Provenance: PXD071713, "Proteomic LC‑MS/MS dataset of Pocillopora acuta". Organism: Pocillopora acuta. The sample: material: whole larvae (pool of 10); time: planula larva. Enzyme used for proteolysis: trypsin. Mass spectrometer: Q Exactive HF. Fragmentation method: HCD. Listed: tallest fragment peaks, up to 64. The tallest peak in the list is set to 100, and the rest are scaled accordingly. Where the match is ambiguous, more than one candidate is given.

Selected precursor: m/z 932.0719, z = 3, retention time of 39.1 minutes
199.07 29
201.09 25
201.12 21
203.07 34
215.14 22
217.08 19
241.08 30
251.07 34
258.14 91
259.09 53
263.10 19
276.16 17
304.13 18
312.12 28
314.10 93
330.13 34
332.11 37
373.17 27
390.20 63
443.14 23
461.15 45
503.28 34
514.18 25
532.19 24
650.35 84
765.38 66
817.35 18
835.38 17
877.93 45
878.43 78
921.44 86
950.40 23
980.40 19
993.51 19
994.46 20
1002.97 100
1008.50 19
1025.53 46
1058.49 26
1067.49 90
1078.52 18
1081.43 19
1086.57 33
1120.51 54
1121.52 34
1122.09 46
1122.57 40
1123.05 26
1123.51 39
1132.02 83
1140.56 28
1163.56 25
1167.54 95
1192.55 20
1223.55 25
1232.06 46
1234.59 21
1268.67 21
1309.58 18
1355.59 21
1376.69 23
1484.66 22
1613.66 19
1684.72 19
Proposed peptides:
  DSEEAEEYSGGRSEQDFIDFLNEK (confidence 99%)
Mods: none | Elemental formula: C118H172N30O49 | Calculated monoisotopic mass: 2793.1889 Da | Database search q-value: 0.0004 | Neutral mass: 2793.194 Da | Order not shown by the fragments: D1-S2, G10-Q15, F17-I18, E23-K24
Interpreted peaks:
* 1002.97 = y17 2+
* 1167.54 = y20 2+
* 314.10 = b3-H2O
* 258.14 = y2-H2O
* 1067.49 = y18 2+
* 921.44 = y16 2+
* 650.35 = y5
* 1132.02 = y19 2+
* 878.43 = y15 2+ isotope
* 765.38 = y6
* 390.20 = y3
* 259.09 = EE internal
* 1232.06 = y21 2+
* 1025.53 = y8
* 877.93 = y15 2+
* 461.15 = b4
* 332.11 = b3
* 330.13 = EEA internal
* 503.28 = y4
* 203.07 = b2
* 241.08 = EE-H2O internal
* 199.07 = SE-H2O internal
* 1140.56 = y9
* 312.12 = EEA-H2O internal
* 373.17 = y3-NH3
* 1058.49 = y18-H2O 2+
* 201.09 = EA internal
* 1223.55 = y21-NH3 2+
* 514.18 = b5-H2O
* 532.19 = b5
* 443.14 = b4-H2O
* 994.46 = y17-NH3 2+
* 263.10 = DF internal
* 217.08 = SE internal
* 1008.50 = y8-NH3
* 276.16 = y2